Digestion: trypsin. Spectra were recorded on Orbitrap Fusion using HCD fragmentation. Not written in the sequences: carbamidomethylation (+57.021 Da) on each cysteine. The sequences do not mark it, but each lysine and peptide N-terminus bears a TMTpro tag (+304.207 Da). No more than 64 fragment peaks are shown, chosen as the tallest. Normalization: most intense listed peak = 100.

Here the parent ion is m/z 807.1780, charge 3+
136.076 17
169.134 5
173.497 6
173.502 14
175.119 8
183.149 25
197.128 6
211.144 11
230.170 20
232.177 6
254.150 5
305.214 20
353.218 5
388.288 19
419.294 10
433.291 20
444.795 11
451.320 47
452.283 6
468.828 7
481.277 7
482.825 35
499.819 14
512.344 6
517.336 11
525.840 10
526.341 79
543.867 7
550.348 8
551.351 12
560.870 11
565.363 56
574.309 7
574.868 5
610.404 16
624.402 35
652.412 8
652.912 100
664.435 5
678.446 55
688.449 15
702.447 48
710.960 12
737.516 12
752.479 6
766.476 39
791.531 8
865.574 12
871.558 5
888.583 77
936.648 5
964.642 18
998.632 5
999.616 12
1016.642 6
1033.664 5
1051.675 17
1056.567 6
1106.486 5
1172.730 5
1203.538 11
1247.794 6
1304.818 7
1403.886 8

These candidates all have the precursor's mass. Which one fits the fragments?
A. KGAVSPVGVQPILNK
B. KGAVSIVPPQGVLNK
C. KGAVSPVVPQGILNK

KGAVSPVGVQPILNK, candidate A. Match counts for b and y ions: 23 for A, 11 for B and 16 for C.

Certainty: near certain
Fragment annotation:
mz,ion
652.912,b8^2
526.341,b5^2
888.583,y5
565.363,y2
678.446,y3
702.447,b9^2
451.320,y1
766.476,b10^2
624.402,b7^2
482.825,b4^2
183.149,internal-PI-28
305.214,intact tag
433.291,b3^2
964.642,b4
1051.675,b5
737.516,b1
865.574,b3
999.616,y6-17
517.336,b5-18^2
444.795,y5^2
211.144,internal-PI
791.531,y4
1403.886,b9
1304.818,b8
481.277,internal-PVGVQ
1247.794,b7
197.128,internal-PV
1016.642,y6
254.150,internal-PVG
353.218,internal-PVGV
574.868,b6^2
169.134,internal-PV-28
936.648,a4
1172.730,y8
1033.664,b5-18
Probably mixed in: FVINYDYPNSSEDYVHR [z=3] - y1 175.119, b2 551.351, y4 574.309, b3 664.435, b6 1056.567, y9 1106.486, y10 1203.538